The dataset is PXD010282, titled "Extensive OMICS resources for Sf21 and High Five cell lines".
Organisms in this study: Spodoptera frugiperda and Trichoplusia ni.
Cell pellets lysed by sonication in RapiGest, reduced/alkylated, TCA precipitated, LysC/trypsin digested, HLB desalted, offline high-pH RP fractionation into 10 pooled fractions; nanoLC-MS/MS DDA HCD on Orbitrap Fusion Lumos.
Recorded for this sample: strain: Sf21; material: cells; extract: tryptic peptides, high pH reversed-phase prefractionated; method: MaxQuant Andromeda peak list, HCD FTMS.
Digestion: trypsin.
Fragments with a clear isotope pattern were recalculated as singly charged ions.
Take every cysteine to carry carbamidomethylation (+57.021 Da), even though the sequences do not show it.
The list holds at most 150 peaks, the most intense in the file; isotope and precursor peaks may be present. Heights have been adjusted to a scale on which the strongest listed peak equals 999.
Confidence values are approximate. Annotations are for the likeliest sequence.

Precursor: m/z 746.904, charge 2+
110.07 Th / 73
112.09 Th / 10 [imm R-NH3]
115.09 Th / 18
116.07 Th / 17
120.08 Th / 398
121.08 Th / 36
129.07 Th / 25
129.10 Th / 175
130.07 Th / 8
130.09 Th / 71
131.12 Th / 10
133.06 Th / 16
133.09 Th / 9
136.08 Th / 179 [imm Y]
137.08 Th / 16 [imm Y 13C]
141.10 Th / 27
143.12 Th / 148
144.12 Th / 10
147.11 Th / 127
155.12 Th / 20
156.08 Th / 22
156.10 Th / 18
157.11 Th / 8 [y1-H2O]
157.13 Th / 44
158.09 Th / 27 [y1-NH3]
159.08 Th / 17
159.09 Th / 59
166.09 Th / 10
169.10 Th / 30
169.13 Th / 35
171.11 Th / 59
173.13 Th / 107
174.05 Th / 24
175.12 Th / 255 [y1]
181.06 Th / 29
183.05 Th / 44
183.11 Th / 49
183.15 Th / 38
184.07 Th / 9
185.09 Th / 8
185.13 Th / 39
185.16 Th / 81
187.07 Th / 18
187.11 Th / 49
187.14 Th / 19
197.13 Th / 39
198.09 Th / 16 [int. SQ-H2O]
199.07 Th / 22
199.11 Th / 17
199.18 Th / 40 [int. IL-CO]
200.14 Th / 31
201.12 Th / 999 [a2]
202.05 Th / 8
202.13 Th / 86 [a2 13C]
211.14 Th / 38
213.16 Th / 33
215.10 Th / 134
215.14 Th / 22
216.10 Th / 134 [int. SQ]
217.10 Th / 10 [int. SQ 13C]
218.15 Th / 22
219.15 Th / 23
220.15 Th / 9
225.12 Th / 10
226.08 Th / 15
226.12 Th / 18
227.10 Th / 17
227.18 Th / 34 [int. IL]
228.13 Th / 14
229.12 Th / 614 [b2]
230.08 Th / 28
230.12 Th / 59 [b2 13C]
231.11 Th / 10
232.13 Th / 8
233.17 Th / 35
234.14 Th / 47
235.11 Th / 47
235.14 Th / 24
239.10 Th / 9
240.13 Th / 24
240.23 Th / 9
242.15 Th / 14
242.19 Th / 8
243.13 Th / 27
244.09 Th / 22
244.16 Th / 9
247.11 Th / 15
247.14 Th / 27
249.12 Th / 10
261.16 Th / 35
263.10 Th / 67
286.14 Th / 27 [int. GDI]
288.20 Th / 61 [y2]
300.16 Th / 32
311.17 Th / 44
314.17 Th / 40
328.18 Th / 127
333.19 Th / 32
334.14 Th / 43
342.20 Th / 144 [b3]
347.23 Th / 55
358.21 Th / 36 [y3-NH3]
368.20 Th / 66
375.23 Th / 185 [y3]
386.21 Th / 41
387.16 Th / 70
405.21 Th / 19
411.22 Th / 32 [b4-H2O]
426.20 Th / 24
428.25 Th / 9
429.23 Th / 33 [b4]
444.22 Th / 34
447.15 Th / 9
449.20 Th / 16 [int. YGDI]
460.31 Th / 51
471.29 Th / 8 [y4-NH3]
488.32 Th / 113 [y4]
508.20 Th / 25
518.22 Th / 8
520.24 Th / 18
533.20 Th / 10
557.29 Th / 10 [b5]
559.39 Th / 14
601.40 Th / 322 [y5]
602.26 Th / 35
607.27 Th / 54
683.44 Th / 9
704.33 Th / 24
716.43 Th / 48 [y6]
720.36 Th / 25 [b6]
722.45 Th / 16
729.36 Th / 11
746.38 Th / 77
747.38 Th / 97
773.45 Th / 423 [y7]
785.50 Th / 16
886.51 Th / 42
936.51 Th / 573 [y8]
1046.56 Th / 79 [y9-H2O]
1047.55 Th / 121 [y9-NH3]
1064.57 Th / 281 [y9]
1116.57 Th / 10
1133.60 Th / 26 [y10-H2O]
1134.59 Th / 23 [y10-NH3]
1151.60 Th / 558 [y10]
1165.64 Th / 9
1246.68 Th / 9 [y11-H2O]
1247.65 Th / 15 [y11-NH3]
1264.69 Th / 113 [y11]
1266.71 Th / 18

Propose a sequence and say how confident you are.
1) DILSQYGDIISLR (99%)

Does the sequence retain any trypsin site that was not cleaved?
None present.

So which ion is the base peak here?
The peak at m/z 201.12 is a2: the first 2 residues (DI), charge 1+, minus CO.

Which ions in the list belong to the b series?
b2, b3, b4, b5 and b6.

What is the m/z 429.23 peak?
The m/z 429.23 peak is b4, meaning the first 4 residues (DILS), charge 1+.